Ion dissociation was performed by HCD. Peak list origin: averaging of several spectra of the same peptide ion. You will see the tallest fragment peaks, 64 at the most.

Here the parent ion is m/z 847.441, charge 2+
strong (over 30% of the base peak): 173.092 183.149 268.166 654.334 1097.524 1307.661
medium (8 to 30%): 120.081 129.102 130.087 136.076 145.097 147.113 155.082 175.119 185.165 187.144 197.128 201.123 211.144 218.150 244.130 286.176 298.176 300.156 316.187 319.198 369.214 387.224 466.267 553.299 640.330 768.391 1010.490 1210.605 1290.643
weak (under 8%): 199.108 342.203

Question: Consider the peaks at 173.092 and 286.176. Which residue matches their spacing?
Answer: Spacing 113.084 -> leucine or isoleucine (L/I), residue mass 113.084.

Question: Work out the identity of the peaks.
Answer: {"147.113": "y1", "218.150": "y2", "319.198": "y3", "466.267": "y4", "553.299": "y5", "640.330": "y6", "768.391": "y7", "1010.490": "y9", "1097.524": "y10", "1210.605": "y11", "1307.661": "y12", "654.334": "y12++", "173.092": "b2", "286.176": "b3", "387.224": "b4", "129.102": "y1-H2O", "130.087": "y1-NH3", "201.123": "y2-NH3", "1290.643": "y12-NH3", "155.082": "b2-H2O", "268.166": "b3-H2O", "369.214": "b4-H2O", "145.097": "a2", "183.149": "internal PI-CO", "199.108": "internal TP", "211.144": "internal PI", "298.176": "internal PIS", "316.187": "internal TLT", "120.081": "Imm-F"}

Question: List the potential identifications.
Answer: ATLTPISNQQSSFTAK
Confidence: very high

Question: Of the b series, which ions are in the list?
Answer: b2, b3 and b4.

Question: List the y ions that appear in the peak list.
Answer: y1, y2, y3, y4, y5, y6, y7, y9, y10, y11 and y12.

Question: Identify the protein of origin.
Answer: Flagellar hook-associated protein 2 (fliD, P24216), residues 28 to 43.

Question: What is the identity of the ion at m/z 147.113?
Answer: m/z: 147.113 | Ion: y1 | Description: the last residue (K), charge 1+